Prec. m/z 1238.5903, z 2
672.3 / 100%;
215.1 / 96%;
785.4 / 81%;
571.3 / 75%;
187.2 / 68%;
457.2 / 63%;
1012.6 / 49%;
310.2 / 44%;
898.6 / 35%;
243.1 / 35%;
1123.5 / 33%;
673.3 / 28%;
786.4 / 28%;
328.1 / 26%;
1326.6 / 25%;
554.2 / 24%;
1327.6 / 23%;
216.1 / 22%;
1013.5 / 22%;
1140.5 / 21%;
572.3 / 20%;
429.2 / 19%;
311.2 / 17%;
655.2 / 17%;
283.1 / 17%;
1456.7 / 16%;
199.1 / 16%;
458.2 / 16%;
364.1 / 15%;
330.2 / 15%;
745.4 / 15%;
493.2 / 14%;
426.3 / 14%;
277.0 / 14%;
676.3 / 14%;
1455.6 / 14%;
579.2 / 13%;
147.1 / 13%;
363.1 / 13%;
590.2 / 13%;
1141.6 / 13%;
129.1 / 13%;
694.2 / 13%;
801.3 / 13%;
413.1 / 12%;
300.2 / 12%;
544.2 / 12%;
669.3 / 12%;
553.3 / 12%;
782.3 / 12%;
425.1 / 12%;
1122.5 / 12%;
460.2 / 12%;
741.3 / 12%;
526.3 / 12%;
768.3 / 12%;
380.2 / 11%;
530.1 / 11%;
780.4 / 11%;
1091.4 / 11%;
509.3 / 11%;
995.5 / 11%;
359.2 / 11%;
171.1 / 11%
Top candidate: TLIESNSM[Oxidation]EEWQNLLTNFYK [99%]
Modified residues: oxidation on M8
Formula: C110H166N26O37S
Precursor error: +1.3 ppm
Matched intensity: 68%
Bond coverage: 14 of 19
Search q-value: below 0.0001
Source protein: Protein serine/threonine phosphatase (Tery_3509, Q10YS5)
Position in protein: 227-246
Species: Trichodesmium erythraeum
Residues the ladder does not order: T1-L2, E4-S5, N6-S7, M8-E9, N17-F18
Identified fragments:
y1	147.1
y2	310.2
y4	571.3
y5	672.3
y6	785.4
y7	898.6
y8	1012.6
y9	1140.5
y10	1326.6
y11	1455.6
b2	215.1
b3	328.1
b5	544.2
b7	745.4
y1-H2O	129.1
y4-H2O	553.3
y4-NH3	554.2
y6-NH3	768.3
y8-NH3	995.5
y9-NH3	1123.5
b5-H2O	526.3
a2	187.2
a3	300.2
a4	429.2
y3 or b4	457.2
y4+i	572.3
y5+i	673.3
y6+i	786.4
y8+i	1013.5
y9+i	1141.6
y10+i	1327.6

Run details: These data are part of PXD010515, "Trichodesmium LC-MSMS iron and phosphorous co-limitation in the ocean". Taxonomy: Trichodesmium erythraeum IMS101. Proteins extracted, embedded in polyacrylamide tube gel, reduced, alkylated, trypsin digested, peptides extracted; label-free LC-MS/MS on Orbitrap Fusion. Digestion enzyme: trypsin. The spectra were recorded on Orbitrap Fusion. Fragment masses are of low resolution, good to about 0.5 m/z.